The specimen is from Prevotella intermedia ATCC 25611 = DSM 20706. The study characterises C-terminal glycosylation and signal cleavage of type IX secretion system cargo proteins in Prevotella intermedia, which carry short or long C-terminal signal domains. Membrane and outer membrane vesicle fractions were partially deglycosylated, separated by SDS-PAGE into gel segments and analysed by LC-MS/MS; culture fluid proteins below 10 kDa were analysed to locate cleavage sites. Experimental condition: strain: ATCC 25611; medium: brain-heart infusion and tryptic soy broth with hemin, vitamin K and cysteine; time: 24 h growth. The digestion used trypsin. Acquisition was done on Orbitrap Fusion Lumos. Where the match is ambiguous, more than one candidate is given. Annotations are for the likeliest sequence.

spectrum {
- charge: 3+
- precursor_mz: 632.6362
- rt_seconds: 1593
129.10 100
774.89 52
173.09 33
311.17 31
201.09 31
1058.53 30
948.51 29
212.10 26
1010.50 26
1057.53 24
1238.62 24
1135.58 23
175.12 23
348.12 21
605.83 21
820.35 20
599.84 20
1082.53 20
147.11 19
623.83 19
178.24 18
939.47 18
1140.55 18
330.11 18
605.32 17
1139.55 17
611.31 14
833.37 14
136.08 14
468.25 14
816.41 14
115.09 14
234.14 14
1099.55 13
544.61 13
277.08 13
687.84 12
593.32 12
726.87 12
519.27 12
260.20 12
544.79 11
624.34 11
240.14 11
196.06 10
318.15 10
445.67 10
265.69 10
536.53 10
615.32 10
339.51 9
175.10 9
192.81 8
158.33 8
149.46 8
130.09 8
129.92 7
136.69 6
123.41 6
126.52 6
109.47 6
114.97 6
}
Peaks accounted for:
  129.10 y(1)-H2O
  774.89 y(13)^2
  173.09 a(2)
  311.17 PNV internal
  201.09 b(2)
  1010.50 y(8)
  1238.62 y(10)
  348.12 b(3)
  147.11 y(1)
  939.47 y(7)
  1140.55 y(9) isotope
  330.11 b(3)-H2O
  1139.55 y(9)
  136.08 immonium Y
  234.14 y(2)
  130.09 y(1)-NH3
Call: AEM[Oxidation]PNVVEAYNKYHSK (high)
Mass error: -0.8 ppm
Share of listed intensity explained: 41%
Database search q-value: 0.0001
Residues whose order the peaks leave open: A1-E2, P4-V6, Y10-H14